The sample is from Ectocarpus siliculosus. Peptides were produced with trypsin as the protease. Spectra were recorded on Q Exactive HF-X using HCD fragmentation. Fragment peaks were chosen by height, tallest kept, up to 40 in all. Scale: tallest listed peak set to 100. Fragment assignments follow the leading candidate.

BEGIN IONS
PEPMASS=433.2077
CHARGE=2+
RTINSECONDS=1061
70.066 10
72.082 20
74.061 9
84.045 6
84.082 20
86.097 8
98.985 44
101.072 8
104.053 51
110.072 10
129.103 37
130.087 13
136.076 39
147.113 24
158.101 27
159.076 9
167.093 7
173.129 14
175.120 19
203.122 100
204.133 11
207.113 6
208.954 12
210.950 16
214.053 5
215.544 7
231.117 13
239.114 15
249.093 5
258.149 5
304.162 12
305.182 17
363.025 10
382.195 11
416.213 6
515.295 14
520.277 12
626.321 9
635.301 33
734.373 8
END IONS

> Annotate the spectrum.
mz,ion
72.082,immonium V
74.061,immonium T
84.045,immonium Q-NH3
84.082,immonium K-NH3
101.072,immonium Q
104.053,immonium M
129.103,y1-H2O+
130.087,y1-NH3+
147.113,y1+
159.076,internal-TG
203.122,a2+
204.133,y2+
231.117,b2+
305.182,y3+
416.213,y4-NH3+
520.277,y5+
635.301,y6+
734.373,y7+

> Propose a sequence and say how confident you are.
- MVDSQTGK | confident

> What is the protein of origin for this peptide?
Uncharacterized protein (Esi_0143_0009, D7FKB3), residues 268 to 275.

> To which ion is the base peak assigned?
m/z 203.122 is a2+: the first 2 residues (MV), charge 1+, minus CO.

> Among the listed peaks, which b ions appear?
b2.